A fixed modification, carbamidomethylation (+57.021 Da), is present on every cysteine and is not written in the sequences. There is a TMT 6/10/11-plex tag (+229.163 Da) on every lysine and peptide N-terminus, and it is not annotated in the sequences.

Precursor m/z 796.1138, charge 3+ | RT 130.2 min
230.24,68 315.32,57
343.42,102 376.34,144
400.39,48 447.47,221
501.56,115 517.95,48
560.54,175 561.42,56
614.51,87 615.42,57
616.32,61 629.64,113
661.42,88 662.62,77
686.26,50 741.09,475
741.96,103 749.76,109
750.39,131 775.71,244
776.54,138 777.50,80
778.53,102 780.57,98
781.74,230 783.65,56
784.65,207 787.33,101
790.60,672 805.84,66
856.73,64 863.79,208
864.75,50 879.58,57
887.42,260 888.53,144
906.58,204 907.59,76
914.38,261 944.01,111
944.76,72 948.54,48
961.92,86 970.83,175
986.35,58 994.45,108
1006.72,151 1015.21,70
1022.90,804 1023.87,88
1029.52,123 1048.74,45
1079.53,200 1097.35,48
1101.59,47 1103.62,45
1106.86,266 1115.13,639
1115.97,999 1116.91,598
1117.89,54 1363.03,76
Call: not identified
Observed mass: 2385.320 Da

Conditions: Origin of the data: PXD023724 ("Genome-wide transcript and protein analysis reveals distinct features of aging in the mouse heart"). Species sampled: Mus musculus. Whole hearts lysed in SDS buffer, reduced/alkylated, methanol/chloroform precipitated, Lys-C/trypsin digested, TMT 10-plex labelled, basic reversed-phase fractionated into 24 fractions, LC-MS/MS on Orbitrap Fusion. Sample details: strain: Diversity Outbred; material: heart; mixed in run: 10 mice of ages 6, 12 and 18 months, both sexes. The enzyme used for digestion was trypsin. Instrument: Orbitrap Fusion; fragmentation: CID. MS2 resolution: low (0.5 m/z tolerance).